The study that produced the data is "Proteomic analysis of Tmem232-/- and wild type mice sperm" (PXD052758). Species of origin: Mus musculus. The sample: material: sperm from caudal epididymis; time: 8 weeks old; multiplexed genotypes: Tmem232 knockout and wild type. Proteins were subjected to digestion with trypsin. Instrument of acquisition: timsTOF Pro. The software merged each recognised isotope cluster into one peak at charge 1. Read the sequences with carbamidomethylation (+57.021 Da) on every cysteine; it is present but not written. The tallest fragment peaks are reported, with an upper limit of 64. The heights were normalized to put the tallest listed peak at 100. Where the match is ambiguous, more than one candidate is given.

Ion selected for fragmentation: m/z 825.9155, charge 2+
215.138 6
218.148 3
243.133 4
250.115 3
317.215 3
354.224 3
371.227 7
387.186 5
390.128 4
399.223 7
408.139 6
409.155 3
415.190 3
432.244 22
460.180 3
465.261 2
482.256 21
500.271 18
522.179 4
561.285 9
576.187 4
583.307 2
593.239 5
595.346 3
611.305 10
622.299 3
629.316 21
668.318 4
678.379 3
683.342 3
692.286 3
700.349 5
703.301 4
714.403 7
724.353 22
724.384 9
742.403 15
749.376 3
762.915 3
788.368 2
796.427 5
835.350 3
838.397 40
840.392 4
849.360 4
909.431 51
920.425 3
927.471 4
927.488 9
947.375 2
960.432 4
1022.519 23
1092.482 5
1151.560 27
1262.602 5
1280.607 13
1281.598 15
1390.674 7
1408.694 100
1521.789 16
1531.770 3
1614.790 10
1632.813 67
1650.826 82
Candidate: EIKEEIANYEDVAK (almost certain)
Theoretical neutral mass: 1649.8148 Da | Mass error: +1.0 ppm | Share of listed intensity explained: 73% | Protein: Carboxypeptidase Q (Cpq, Q9WVJ3) | Position in protein: 33-46 | Species: Mus musculus | Measured neutral mass: 1649.816 Da | Residues whose order the peaks leave open: A13-K14
Fragment assignments: [(218.15, "y2"), (317.22, "y3"), (432.24, "y4"), (561.29, "y5"), (724.35, "y6"), (838.40, "y7"), (909.43, "y8"), (1022.52, "y9"), (1151.56, "y10"), (1280.61, "y11"), (1408.69, "y12"), (1521.79, "y13"), (243.13, "b2"), (371.23, "b3"), (500.27, "b4"), (629.32, "b5"), (742.40, "b6"), (927.47, "b8"), (1262.60, "y11-H2O"), (1390.67, "y12-H2O"), (482.26, "b4-H2O"), (611.31, "b5-H2O"), (724.38, "b6-H2O"), (215.14, "a2"), (714.40, "a6"), (1650.83, "parent"), (387.19, "int(KEE)"), (390.13, "int(YED-H2O)"), (408.14, "int(YED)"), (522.18, "int(NYED)")]